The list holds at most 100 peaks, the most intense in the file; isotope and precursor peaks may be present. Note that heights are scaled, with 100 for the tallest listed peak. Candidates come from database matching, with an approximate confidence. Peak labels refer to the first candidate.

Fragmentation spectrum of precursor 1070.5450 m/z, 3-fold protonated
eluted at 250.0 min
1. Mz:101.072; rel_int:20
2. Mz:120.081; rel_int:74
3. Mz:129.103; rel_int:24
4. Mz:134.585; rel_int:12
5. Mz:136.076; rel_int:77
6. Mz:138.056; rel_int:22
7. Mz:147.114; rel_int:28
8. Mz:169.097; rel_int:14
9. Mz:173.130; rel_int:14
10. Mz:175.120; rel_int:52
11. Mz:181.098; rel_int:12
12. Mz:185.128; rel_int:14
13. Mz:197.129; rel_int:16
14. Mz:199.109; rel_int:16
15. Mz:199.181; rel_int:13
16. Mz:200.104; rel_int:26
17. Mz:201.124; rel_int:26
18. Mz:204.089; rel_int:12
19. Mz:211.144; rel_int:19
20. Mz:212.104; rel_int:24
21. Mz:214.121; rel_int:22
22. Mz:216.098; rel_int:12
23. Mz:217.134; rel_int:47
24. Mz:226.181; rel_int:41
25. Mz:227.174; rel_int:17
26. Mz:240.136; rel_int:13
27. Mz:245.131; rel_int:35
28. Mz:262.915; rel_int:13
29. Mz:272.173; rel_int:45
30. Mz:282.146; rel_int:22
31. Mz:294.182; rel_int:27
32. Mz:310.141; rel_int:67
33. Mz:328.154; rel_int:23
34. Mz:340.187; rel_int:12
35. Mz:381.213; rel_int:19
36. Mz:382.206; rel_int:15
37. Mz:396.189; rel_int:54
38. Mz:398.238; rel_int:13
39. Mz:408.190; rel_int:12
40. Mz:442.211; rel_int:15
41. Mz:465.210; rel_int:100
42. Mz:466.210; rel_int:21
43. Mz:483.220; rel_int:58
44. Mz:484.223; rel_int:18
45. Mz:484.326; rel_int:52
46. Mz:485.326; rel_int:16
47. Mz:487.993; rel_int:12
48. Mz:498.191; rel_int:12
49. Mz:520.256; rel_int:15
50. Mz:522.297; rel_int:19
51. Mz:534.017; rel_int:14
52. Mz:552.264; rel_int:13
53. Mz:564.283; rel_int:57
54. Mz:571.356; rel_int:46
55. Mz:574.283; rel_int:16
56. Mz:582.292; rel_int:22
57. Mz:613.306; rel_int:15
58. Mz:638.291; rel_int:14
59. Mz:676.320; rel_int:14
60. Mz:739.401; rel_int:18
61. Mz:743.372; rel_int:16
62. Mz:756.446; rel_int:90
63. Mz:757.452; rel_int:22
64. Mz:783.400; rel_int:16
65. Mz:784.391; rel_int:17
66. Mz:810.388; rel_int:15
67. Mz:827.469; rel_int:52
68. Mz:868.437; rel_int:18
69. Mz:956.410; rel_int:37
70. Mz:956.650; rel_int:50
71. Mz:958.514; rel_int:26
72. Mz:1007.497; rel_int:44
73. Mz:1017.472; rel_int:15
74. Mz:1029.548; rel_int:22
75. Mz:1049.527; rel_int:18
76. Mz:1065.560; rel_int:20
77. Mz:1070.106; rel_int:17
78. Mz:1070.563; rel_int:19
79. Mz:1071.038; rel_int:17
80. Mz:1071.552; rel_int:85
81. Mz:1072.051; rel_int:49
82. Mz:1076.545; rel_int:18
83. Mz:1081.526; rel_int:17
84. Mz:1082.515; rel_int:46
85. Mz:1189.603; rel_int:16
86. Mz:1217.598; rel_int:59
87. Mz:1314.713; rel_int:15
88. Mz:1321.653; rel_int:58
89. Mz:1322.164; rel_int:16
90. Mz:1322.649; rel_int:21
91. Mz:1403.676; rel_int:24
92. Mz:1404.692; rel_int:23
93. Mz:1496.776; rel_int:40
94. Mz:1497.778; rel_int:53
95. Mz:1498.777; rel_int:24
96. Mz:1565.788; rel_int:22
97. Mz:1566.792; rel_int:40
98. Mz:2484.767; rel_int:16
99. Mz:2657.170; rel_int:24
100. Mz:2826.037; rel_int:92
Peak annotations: 101.07 = Q immonium | 175.12 = y1 | 214.12 = int. AAA | 282.15 = b3 | 396.19 = b4 | 465.21 = b5-18 | 466.21 = b5-18 M+1 | 483.22 = b5 | 484.22 = b5 M+1 | 484.33 = y4 | 485.33 = y4 M+1 | 564.28 = b6-18 | 571.36 = y5 | 582.29 = b6 | 739.40 = y7-17 | 743.37 = y15-17^2 | 756.45 = y7 | 757.45 = y7 M+1 | 827.47 = y8 | 958.51 = y9 | 1029.55 = y10 | 1081.53 = b11 | 1217.60 = y12 | 1403.68 = y14 | 1565.79 = b17 | 1566.79 = b17 M+1
Assignment: (-17.03)-QAVNSVQSGNLALAASAAAVDAGMAMAGQSPVLR
Estimated confidence: 90%
Alternatives: -
Elemental formula: C134H225N41O46S2
Error: +5.1 ppm
Intensity explained: 34%
Bonds covered: 15 of 33
Protein match: Polypyrimidine tract-binding protein 1 (PTBP1, P26599)
Location: 152-185
Observed mass: 3208.613 Da

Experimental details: The sample was prepared from Homo sapiens. The sample: material: cell line; strain: A2780. Fragmentation: HCD.